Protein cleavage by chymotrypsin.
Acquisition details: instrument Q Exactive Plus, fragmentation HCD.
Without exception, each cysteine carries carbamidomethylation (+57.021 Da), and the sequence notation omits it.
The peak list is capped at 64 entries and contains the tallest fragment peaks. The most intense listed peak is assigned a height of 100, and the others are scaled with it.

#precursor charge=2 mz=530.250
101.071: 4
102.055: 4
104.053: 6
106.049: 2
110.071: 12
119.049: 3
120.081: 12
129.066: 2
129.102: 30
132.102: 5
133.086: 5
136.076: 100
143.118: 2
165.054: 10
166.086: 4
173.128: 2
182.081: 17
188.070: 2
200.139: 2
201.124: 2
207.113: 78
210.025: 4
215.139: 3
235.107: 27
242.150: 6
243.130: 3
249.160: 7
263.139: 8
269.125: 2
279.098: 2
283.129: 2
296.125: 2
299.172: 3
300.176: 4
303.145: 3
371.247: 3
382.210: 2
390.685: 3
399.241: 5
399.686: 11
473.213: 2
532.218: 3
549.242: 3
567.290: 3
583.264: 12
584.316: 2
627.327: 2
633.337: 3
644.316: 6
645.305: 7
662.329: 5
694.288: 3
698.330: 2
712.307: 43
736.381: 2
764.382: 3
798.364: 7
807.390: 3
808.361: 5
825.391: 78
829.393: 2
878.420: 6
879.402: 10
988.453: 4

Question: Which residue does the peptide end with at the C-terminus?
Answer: Tyrosine (Y)

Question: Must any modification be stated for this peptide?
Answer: The answer is no.

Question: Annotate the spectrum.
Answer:
m/z 182.081: y1+
m/z 296.125: y2+
m/z 583.264: y4+
m/z 712.307: y5+
m/z 825.391: y6+
m/z 988.453: y7+
m/z 235.107: b2+
m/z 633.337: b5+
m/z 764.382: b6+
m/z 878.420: b7+
m/z 279.098: y2-NH3+
m/z 808.361: y6-NH3+
m/z 207.113: a2+
m/z 736.381: a6+
m/z 102.055: imm. E
m/z 104.053: imm. M
m/z 136.076: imm. Y

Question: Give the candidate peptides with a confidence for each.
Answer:
* AYIERMNY, 0.99

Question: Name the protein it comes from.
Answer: Tyrosine-protein kinase Yes (YES1, P07947), residues 385 to 392; it is shared, with other genes numbering 1.

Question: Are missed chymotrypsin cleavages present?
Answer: 1 (after Y2).